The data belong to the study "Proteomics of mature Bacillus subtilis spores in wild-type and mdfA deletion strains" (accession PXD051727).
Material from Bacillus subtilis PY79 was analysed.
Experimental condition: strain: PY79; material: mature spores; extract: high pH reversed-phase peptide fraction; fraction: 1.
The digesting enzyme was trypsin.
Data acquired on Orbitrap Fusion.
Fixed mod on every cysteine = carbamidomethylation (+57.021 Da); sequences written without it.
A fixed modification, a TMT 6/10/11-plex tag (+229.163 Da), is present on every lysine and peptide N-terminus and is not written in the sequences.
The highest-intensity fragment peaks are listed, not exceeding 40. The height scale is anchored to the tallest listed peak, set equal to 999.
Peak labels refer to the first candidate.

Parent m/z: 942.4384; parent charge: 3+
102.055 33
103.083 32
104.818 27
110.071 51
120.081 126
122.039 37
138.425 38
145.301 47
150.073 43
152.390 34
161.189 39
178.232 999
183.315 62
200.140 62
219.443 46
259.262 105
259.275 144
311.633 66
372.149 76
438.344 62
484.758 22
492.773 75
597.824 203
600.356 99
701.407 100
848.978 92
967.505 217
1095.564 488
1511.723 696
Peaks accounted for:
mz,ion
600.36,b4
701.41,b5 +T
967.51,b7 +HE
1095.56,b8 +Q
597.82,b9++ +V
1511.72,b12 +SDD
102.06,E immonium
110.07,H immonium
120.08,F immonium
Peptide: GLAETHEQVSDDYFEGTIDQNLD (probable)
Mods: only the fixed ones
Elemental formula: C118[13C]4H182N29[15N]O47
Precursor error: +2.0 ppm
Cleavages seen: 6 of 22
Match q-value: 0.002
Species: Bacillus subtilis
Measured neutral mass: 2824.293 Da